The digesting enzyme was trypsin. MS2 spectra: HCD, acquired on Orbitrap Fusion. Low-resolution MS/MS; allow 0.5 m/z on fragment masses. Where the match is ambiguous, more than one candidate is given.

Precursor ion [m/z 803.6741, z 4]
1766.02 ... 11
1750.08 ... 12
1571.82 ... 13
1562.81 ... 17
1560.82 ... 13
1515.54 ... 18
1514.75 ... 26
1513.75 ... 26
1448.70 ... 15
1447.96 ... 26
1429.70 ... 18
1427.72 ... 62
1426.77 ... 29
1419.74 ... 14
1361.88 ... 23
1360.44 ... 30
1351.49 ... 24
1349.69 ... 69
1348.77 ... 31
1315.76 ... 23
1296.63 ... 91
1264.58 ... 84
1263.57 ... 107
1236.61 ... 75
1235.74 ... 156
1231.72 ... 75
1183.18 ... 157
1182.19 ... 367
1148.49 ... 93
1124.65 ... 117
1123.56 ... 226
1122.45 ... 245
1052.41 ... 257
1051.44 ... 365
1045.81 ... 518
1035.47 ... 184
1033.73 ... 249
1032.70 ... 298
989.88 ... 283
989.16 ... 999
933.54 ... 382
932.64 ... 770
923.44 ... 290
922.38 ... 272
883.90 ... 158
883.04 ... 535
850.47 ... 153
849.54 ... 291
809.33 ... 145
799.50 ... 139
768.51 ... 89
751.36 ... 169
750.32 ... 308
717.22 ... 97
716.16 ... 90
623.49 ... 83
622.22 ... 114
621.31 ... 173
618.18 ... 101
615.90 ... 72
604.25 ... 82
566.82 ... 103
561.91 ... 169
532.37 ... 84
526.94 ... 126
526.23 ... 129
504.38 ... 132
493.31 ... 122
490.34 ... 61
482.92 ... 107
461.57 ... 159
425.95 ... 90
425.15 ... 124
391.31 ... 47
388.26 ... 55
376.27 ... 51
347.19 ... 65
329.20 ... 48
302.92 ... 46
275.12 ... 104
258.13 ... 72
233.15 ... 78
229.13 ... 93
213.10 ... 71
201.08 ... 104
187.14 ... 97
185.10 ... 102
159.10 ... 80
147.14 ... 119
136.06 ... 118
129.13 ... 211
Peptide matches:
1) IFDRYLNLLDYSHNVLLASDVEQFAKK, 0.98
Chemical formula: C148H227N37O43
Explained intensity: 64%
Bonds covered: 17 of 26
Observed mass: 3210.667 Da
Order taken from the database: I1-N7, H13-N14, S19-D20, F24-A25
Assignments: {"136.06": "immonium Y", "147.14": "y1", "233.15": "a2", "258.13": "y2-NH3", "275.12": "y2", "329.20": "y3-NH3", "425.15": "y7(2+)", "461.57": "b7(2+)", "493.31": "y4", "526.23": "y9(2+)", "561.91": "y10(2+)", "604.25": "y5-NH3", "618.18": "y11(2+)", "621.31": "y5", "750.32": "y6", "751.36": "y6 iso1", "849.54": "y7", "850.47": "y7 iso1", "883.04": "b14(2+)", "922.38": "b7", "923.44": "b15-H2O(2+)", "932.64": "b15(2+)", "989.16": "b16(2+)", "1032.70": "y18(2+)", "1035.47": "b8", "1045.81": "b17(2+)", "1051.44": "y9", "1052.41": "y9 iso1", "1122.45": "y10", "1148.49": "b9", "1182.19": "b20(2+)", "1231.72": "b21(2+)", "1263.57": "b10", "1264.58": "b10 iso1", "1296.63": "b22(2+)", "1348.77": "y12", "1360.44": "b23(2+)", "1426.77": "b11", "1513.75": "b12", "1514.75": "b12 iso1"}